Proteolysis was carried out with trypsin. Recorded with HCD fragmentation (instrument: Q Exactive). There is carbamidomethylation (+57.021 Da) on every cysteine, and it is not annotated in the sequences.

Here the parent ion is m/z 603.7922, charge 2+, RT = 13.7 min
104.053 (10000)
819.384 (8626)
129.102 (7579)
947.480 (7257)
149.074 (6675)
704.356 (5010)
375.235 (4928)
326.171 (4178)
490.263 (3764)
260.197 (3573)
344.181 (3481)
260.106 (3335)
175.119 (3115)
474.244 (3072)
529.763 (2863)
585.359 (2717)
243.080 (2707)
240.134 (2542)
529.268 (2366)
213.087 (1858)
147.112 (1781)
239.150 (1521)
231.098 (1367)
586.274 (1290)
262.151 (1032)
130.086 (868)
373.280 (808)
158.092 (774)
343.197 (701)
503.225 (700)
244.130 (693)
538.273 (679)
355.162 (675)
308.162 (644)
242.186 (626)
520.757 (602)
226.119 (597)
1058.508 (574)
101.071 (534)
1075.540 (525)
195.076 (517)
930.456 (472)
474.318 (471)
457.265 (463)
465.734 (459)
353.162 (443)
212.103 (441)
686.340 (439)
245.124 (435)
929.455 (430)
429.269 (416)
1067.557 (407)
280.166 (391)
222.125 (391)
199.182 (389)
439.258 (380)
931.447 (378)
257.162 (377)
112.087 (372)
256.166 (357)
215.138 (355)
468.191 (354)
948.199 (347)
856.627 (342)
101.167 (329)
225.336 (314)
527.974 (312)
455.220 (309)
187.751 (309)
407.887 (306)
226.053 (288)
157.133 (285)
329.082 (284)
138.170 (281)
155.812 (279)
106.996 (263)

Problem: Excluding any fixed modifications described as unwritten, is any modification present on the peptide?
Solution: No modification to report.

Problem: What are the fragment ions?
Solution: 175.119 = y1, 262.151 = y2, 375.235 = y3, 490.263 = y4, 704.356 = y6, 819.384 = y7, 947.480 = y8, 474.244 = y8(2+), 1075.540 = y9, 538.273 = y9(2+), 260.106 = b2, 503.225 = b4, 158.092 = y1-NH3, 245.124 = y2-NH3, 686.340 = y6-H2O, 930.456 = y8-NH3, 465.734 = y8-NH3(2+), 1058.508 = y9-NH3, 529.268 = y9-H2O(2+), 529.763 = y9-NH3(2+), 243.080 = b2-NH3, 244.130 = internal KD, 257.162 = internal QK, 343.197 = internal KDV, 101.071 = immonium Q, 104.053 = immonium M, 112.087 = immonium R-NH3

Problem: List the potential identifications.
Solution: MQKDVDDLSR (99%)

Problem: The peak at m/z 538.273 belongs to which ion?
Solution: m/z 538.273, ion y9(2+), the last 9 residues (QKDVDDLSR), charge 2+.